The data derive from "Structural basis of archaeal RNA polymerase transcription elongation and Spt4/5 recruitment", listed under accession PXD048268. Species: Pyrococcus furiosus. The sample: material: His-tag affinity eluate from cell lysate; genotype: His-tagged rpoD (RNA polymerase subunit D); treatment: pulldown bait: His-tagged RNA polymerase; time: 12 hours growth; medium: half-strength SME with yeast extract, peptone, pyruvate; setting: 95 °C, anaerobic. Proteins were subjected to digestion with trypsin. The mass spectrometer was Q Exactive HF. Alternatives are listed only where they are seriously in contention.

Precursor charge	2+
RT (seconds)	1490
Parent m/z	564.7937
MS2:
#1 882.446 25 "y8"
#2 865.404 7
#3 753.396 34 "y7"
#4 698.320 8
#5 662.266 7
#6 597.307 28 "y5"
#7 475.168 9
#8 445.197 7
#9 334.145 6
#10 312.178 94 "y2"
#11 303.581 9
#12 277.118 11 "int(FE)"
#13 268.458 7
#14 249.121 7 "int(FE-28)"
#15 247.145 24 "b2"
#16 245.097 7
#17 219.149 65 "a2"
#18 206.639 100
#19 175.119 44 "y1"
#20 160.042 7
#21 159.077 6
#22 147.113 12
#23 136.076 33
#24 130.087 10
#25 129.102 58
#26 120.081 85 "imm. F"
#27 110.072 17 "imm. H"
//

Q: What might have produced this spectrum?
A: VFEGVGLDHR
Match confidence: very strong

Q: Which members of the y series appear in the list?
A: y1, y2, y5, y7 and y8.

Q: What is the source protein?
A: UDP-glucose 6-dehydrogenase (PFDSM3638_06755, A0A5C0XW10), residues 239 to 248; it is shared, with other genes numbering 2.